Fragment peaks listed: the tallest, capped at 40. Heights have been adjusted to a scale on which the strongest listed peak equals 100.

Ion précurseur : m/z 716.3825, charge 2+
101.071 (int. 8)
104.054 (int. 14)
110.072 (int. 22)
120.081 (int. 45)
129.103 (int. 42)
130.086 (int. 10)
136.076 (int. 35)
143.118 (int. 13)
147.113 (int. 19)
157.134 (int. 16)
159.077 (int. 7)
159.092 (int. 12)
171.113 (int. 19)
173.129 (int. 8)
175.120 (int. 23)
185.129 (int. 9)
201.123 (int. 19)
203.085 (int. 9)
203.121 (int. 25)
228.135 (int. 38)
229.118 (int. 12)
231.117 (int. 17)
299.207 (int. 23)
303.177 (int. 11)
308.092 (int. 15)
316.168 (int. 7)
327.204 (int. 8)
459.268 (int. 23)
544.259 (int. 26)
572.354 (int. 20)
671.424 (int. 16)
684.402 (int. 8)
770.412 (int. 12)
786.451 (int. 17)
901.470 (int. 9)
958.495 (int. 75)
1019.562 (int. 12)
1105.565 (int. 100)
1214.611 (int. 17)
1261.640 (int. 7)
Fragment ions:
y1 +R: 175.120
y3 +AG: 303.177
y5 +GV: 459.268
y6 +L: 572.354
y7 +V: 671.424
y8 +D: 786.451
y9 +D: 901.470
y10 +G: 958.495
y11 +F: 1105.565
y13 +GV: 1261.640
b2 +GL: 171.113
b3 +G: 228.135
b4 +V: 327.204
a2: 143.118
a4: 299.207
imm F: 120.081
Proposed peptide: GLGVFGDDVLGVAGR (99%)
Chemical formula: C63H102N18O20
Intensity explained: 54%
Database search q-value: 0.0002
Protein: Uncharacterized protein (Tb11.01.7580, Q381J2)
Location: 602-616
Taxon: Trypanosoma brucei
Order taken from the database: G1-L2, G11-V12, A13-G14

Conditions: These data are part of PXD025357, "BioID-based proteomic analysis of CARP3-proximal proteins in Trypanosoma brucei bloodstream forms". Organism of origin: Trypanosoma brucei. The sample: material: cells; time: bloodstream form. Protease: trypsin. Run on Q Exactive. The peak lists were processed by MaxQuant, which moves fragments of known charge to their 1+ m/z.